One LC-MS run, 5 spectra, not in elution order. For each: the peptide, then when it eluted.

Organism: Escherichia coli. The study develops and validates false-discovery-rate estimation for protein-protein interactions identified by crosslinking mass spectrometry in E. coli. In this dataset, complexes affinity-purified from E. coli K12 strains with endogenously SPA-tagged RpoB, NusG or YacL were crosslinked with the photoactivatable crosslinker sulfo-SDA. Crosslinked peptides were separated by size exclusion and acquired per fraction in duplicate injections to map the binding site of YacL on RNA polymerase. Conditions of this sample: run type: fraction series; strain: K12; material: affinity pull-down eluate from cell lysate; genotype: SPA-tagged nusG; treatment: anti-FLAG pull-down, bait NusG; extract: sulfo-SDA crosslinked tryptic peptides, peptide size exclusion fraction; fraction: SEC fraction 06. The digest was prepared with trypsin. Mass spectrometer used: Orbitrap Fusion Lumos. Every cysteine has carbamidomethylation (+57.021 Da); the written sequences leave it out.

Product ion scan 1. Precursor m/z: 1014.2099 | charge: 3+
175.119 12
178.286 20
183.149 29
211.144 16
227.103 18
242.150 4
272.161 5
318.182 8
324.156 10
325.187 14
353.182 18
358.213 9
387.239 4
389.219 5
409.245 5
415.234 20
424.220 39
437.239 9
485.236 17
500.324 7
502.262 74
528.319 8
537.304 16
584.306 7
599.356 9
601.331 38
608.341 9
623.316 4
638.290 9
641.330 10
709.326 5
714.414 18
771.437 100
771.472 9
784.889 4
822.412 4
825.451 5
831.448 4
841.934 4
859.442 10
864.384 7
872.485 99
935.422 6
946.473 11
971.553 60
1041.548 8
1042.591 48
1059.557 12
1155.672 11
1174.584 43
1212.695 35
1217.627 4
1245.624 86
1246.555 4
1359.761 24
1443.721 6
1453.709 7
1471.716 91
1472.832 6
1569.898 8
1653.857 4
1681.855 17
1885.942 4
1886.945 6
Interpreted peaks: 175.119 [y(1) +R]; 502.262 [y(4) +PTE]; 601.331 [y(5) +V]; 714.414 [y(6) +I]; 771.437 [y(7) +G]; 872.485 [y(8) +T]; 971.553 [y(9) +V]; 1042.591 [y(10) +A]; 1155.672 [y(11) +L]; 1212.695 [y(12) +G]; 1359.761 [y(13) +F]; 1569.898 [y(15) +PI]; 353.182 [b(4)]; 424.220 [b(5) +A]; 537.304 [b(6) +L]; 608.341 [b(7) +A]; 859.442 [b(10) +GGH]; 946.473 [b(11) +S]; 1059.557 [b(12) +I]; 1174.584 [b(13) +D]; 1245.624 [b(14) +A]; 623.316 [b(14)^2]; 1471.716 [b(16) +PE]; 784.889 [b(17)^2 +P]; 1681.855 [b(18) +I]; 1885.942 [b(20) +FG]; 485.236 [y(4)-17]; 584.306 [y(5)-17]; 1041.548 [b(12)-18]; 1453.709 [b(16)-18]; 325.187 [a(4)]; 831.448 [a(10)]; 1217.627 [a(14)]; 1443.721 [a(16)]; 1653.857 [a(18)]; 183.149 [internal PI-28]; 211.144 [internal PI]; 227.103 [internal PE]; 242.150 [internal AGI]; 272.161 [internal AVT]; 318.182 [internal IFG]; 324.156 [internal PEP]; 358.213 [internal PIF]; 389.219 [internal FGLA]; 415.234 [internal PIFG]; 437.239 [internal PEPI]; 528.319 [internal PIFGL]; 599.356 [internal PIFGLA]; 641.330 [internal PEPIFG]; 1886.945 [b(20) isotope]
Candidates, best first:
1. [-17.0265]-QAGIALAGGHSIDAPEPIFGLAVTGIVPTER (99%)
RT (min): 77.6

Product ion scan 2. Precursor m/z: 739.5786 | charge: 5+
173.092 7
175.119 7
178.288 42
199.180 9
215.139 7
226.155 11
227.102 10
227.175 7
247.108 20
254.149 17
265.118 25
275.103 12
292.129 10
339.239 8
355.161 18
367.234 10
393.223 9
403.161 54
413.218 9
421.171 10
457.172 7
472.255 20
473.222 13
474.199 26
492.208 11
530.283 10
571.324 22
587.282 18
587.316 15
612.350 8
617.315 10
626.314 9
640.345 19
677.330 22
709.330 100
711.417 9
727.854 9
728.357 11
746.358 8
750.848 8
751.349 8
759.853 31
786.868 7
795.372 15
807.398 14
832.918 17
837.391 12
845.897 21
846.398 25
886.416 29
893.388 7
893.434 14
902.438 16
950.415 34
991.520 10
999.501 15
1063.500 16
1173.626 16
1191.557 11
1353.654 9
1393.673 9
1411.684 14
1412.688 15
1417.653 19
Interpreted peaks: 175.119 [y(1) +R]; 393.223 [y(3) +FA]; 530.283 [y(4) +H]; 617.315 [y(5) +S]; 746.358 [y(6) +E]; 893.388 [y(7) +M[+15.9949]]; 950.415 [y(8) +G]; 1063.500 [y(9) +L]; 1191.557 [y(10) +Q]; 1417.653 [y(12) +PE]; 709.330 [y(12)^2]; 473.222 [y(12)^3]; 759.853 [y(13)^2 +T]; 795.372 [y(14)^2 +A]; 845.897 [y(15)^2 +T]; 902.438 [y(16)^2 +L]; 421.171 [b(3) +EYQ]; 492.208 [b(4) +A]; 1411.684 [b(12)]; 832.918 [b(15)^2 +PGV]; 886.416 [y(8)-64]; 999.501 [y(9)-64]; 1353.654 [y(12)-64]; 677.330 [y(12)-64^2]; 727.854 [y(13)-64^2]; 750.848 [y(13)-18^2]; 893.434 [y(16)-18^2]; 275.103 [b(2)-18]; 403.161 [b(3)-18]; 474.199 [b(4)-18]; 587.282 [b(5)-18]; 1393.673 [b(12)-18]; 265.118 [a(2)]; 173.092 [internal TA]; 199.180 [internal LL-28]; 215.139 [internal LT]; 227.102 [internal PE]; 227.175 [internal LL]; 254.149 [internal VPG]; 292.129 [internal YQ]; 355.161 [internal PEQ]; 367.234 [internal PGVL]; 728.357 [y(13)-64^2 isotope]; 751.349 [y(13)-18^2 isotope]; 846.398 [y(15)^2 isotope]; 1412.688 [b(12) isotope]
Candidates, best first:
1. EYQAIEQLAEHVPGVLLLTATPEQLGM[+15.9949]ESHFAR (99%)
RT (min): 67.6

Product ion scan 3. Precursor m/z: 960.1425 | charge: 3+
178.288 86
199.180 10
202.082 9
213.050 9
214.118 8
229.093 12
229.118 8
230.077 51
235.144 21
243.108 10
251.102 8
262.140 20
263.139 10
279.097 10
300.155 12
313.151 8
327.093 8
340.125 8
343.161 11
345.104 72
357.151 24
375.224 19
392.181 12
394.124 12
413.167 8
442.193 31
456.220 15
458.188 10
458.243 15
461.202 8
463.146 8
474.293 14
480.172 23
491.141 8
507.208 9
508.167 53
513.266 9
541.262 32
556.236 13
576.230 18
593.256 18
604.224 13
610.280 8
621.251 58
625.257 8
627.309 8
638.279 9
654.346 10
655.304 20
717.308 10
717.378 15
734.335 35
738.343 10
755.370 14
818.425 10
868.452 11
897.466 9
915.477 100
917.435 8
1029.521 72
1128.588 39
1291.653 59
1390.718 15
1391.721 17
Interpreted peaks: 262.140 [y(2) +DK]; 375.224 [y(3) +I]; 474.293 [y(4) +V]; 717.378 [y(6) +NE]; 818.425 [y(7) +T]; 915.477 [y(8) +P]; 458.243 [y(8)^2]; 1029.521 [y(9) +N]; 1128.588 [y(10) +V]; 1291.653 [y(11) +Y]; 1390.718 [y(12) +V]; 230.077 [b(2) +ND]; 345.104 [b(3) +D]; 508.167 [b(4) +Y]; 621.251 [b(5) +L]; 734.335 [b(6) +I]; 897.466 [y(8)-18]; 213.050 [b(2)-17]; 327.093 [b(3)-18]; 491.141 [b(4)-17]; 604.224 [b(5)-17]; 717.308 [b(6)-17]; 202.082 [a(2)]; 480.172 [a(4)]; 593.256 [a(5)]; 214.118 [internal VN]; 229.093 [internal NN]; 229.118 [internal LD]; 235.144 [internal VY-28]; 243.108 [internal NQ]; 251.102 [internal DY-28]; 263.139 [internal VY]; 279.097 [internal DY]; 300.155 [internal LDA]; 313.151 [internal NPT]; 343.161 [internal NEV]; 357.151 [internal NNQ]; 392.181 [internal DYL]; 394.124 [internal DDY]; 442.193 [internal PTNE]; 456.220 [internal VNNQ]; 507.208 [internal DDYL]; 541.262 [internal PTNEV]; 654.346 [internal PTNEVI]; 1391.721 [y(12) isotope]
Candidates, best first:
1. NDDYLILDAVNNQVYVNPTNEVIDK (99%)
RT (min): 63.4

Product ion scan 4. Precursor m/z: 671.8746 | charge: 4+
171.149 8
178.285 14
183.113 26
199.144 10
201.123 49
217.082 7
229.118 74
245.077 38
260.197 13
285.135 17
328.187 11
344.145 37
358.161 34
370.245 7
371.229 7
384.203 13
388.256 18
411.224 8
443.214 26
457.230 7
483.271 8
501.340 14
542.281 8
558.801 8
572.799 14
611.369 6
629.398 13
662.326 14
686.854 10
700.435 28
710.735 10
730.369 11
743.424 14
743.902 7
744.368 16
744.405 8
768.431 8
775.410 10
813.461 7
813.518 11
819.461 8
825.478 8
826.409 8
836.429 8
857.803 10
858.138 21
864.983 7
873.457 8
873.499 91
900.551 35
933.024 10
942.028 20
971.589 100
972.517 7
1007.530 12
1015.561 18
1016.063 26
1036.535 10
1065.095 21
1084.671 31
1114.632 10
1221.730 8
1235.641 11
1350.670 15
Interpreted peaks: 260.197 [y(2) +LK]; 388.256 [y(3) +Q]; 501.340 [y(4) +I]; 629.398 [y(5) +Q]; 700.435 [y(6) +A]; 813.518 [y(7) +I]; 900.551 [y(8) +S]; 971.589 [y(9) +A]; 1084.671 [y(10) +I]; 1221.730 [y(11) +H]; 611.369 [y(11)^2]; 768.431 [y(14)^2 +GEQ]; 873.499 [y(16)^2 +PL]; 942.028 [y(17)^2 +H]; 1015.561 [y(18)^2 +F]; 1065.095 [y(19)^2 +V]; 1114.632 [y(20)^2 +V]; 743.424 [y(20)^3]; 819.461 [y(22)^3 +EV]; 857.803 [y(23)^3 +D]; 229.118 [b(2) +ID]; 358.161 [b(3) +E]; 457.230 [b(4) +V]; 370.245 [y(3)-18]; 371.229 [y(3)-17]; 864.983 [y(16)-17^2]; 933.024 [y(17)-18^2]; 201.123 [a(2)]; 171.149 [internal VV-28]; 199.144 [internal VV]; 217.082 [internal DE-28]; 245.077 [internal DE]; 285.135 [internal FH]; 328.187 [internal EVV]; 344.145 [internal DEV]; 384.203 [internal VFH]; 443.214 [internal DEVV]; 483.271 [internal VVFH]; 662.326 [internal PLGEQH]; 858.138 [y(23)^3 isotope]; 1016.063 [y(18)^2 isotope]
Candidates, best first:
1. IDEVVVFHPLGEQHIASIAQIQLK (99%)
RT (min): 45.0

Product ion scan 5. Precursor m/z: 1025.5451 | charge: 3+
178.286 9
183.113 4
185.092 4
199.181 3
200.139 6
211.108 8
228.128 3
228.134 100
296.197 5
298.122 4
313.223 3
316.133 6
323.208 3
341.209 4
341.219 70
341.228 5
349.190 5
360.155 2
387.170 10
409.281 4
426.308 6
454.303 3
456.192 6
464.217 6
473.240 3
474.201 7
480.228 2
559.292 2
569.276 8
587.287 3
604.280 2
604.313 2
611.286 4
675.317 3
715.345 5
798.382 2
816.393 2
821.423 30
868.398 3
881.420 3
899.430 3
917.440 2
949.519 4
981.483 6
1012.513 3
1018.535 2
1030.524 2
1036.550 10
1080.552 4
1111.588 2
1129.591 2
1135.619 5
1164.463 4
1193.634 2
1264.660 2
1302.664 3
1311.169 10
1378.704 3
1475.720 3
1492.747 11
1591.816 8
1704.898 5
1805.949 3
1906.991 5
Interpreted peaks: 349.190 [y(3) +MAK]; 464.217 [y(4) +D]; 611.286 [y(5) +F]; 821.423 [y(7) +PL]; 949.519 [y(8) +K]; 1036.550 [y(9) +S]; 1135.619 [y(10) +V]; 1264.660 [y(11) +E]; 1378.704 [y(12) +N]; 1492.747 [y(13) +N]; 1591.816 [y(14) +V]; 1704.898 [y(15) +L]; 1805.949 [y(16) +T]; 1906.991 [y(17) +T]; 1311.169 [y(24)^2]; 228.134 [b(2) +LN]; 341.219 [b(3) +L]; 454.303 [b(4) +I]; 1018.535 [y(9)-18]; 1475.720 [y(13)-17]; 1302.664 [y(24)-17^2]; 211.108 [b(2)-17]; 323.208 [b(3)-18]; 200.139 [a(2)]; 313.223 [a(3)]; 426.308 [a(4)]; 185.092 [internal PS]; 298.122 [internal PSM-18]; 316.133 [internal PSM]; 387.170 [internal PSMA]; 473.240 [internal PLFD]; 474.201 [internal PSMAS]; 587.287 [internal PSMASI]; 604.280 [internal PLFDM]; 675.317 [internal PLFDMA]
Candidates, best first:
1. LNLIPSMASIQTTLVNNEVSKPLFDMAK (99%)
RT (min): 68.9